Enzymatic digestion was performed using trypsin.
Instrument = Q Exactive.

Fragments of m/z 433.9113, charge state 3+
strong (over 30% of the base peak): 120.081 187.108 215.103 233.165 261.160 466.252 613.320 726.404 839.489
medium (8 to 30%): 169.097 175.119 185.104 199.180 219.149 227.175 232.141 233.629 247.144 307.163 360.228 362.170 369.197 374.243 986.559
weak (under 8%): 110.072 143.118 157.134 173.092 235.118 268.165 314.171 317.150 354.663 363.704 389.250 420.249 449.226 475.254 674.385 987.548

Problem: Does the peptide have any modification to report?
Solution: No modifications to list.

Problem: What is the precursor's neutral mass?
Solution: Applying (m/z − 1.00728) × 3 yields 1298.712 Da.

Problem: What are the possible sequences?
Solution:
#1 VDVFILFPHGR (99%)

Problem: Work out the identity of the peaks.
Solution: 175.119 (y1), 232.141 (y2), 369.197 (y3), 185.104 (y3++), 466.252 (y4), 233.629 (y4++), 613.320 (y5), 307.163 (y5++), 726.404 (y6), 363.704 (y6++), 839.489 (y7), 420.249 (y7++), 986.559 (y8), 215.103 (b2), 314.171 (b3), 449.226 (y4-NH3), 187.108 (a2), 199.180 (IL-CO internal), 219.149 (VF-CO internal), 227.175 (IL internal), 233.165 (FI-CO internal), 235.118 (PH internal), 247.144 (VF internal), 261.160 (FI internal), 360.228 (VFI internal), 362.170 (DVF internal), 374.243 (FIL internal), 475.254 (DVFI internal), 110.072 (immonium H), 120.081 (immonium F)

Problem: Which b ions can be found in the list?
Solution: b2 and b3.